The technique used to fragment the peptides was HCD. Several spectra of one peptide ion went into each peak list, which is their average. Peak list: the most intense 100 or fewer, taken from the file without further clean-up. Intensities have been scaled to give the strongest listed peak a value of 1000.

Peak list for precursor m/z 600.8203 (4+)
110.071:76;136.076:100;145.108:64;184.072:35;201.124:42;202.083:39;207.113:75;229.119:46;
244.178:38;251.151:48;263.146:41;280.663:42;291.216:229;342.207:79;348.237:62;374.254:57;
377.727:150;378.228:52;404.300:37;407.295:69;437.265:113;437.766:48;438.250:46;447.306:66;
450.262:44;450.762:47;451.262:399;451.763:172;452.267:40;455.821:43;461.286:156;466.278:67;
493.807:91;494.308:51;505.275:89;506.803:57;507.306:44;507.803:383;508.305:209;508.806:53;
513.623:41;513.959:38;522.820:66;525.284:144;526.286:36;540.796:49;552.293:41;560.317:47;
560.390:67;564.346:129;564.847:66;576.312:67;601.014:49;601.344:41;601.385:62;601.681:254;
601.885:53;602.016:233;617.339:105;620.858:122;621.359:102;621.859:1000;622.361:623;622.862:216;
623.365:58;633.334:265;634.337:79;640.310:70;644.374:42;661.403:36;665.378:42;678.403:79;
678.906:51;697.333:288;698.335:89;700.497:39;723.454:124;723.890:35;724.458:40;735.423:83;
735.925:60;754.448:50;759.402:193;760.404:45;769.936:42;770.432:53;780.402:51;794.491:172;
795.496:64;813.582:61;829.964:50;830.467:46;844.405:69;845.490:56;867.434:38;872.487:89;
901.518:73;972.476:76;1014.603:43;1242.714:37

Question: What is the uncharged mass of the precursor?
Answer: 2399.252 Da, from (m/z − 1.00728) × 4.

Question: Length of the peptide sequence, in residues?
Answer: It contains 17 residues.

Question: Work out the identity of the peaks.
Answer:
y1: 291.216
y2: 438.250
y3: 525.284
y3++: 263.146
y4: 640.310
y5: 697.333
y6: 844.405
b3++: 342.207
b4: 754.448
b4++: 377.727
b5: 901.518
b5++: 451.262
b6: 1014.603
b6++: 507.803
b7++: 564.346
b8: 1242.714
b8++: 621.859
b9++: 678.403
b10++: 735.423
y2-CH4SO: 374.254
y3-CH4SO: 461.286
y4-CH4SO: 576.312
y5-CH4SO: 633.334
y6-CH4SO: 780.402
y7-CH4SO: 867.434
b11-H2O++: 769.936
b11-NH3++: 770.432
int NS-H2O: 184.072
int LD-CO: 201.124
int NS: 202.083
int LD: 229.119
immonium H: 110.071
whole tag: 145.108
b4++ 13C: 378.228
b5++ 13C: 451.763
b5++ 13C2: 452.267
b6++ 13C: 508.305
b6++ 13C2: 508.806
y3 13C: 526.286
b7++ 13C: 564.847
b8++ 13C: 622.361
b8++ 13C2: 622.862
b8++ 13C3: 623.365
y5-CH4SO 13C: 634.337
b9++ 13C: 678.906
y5 13C: 698.335
b10++ 13C: 735.925

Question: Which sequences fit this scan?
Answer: (itraq4)-K(itraq4)HEAFLLDLNSFGDSM(ox)K(itraq4), probability 0.99

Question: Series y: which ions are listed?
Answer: y1, y2, y3, y4, y5 and y6.

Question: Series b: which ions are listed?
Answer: b3, b4, b5, b6, b7, b8, b9 and b10.

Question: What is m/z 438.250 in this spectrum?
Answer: The ion y2 gives the peak at m/z 438.250; it corresponds to the last 2 residues (MK), charge 1+.